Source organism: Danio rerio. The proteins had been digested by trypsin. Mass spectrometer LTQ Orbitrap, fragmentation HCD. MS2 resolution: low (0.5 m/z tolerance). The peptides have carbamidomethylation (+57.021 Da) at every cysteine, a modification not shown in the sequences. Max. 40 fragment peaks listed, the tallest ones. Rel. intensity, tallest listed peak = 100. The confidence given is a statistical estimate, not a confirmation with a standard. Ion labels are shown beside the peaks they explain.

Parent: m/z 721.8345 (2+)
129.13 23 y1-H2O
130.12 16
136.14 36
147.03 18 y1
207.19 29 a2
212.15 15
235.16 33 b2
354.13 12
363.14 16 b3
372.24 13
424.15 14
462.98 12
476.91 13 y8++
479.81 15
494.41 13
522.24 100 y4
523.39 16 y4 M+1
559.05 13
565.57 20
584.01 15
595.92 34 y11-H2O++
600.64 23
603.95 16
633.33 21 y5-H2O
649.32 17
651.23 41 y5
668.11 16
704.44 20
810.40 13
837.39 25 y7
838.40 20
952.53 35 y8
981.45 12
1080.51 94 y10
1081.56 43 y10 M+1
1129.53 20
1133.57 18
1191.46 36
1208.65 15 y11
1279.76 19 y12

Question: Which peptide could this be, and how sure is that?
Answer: YAQGADSVEPMFK (prob. 99%)

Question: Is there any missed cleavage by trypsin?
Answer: It has none.

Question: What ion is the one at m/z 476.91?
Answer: mz=476.91; ion=y8++; description=the last 8 residues (DSVEPMFK), charge 2+

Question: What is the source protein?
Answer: Protein argonaute-2 (ago2, A0A8M3AKD0), residues 533 to 545 (other genes whose proteins hold it: 1).

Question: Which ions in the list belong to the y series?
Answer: y1, y4, y5, y7, y8, y10, y11 and y12.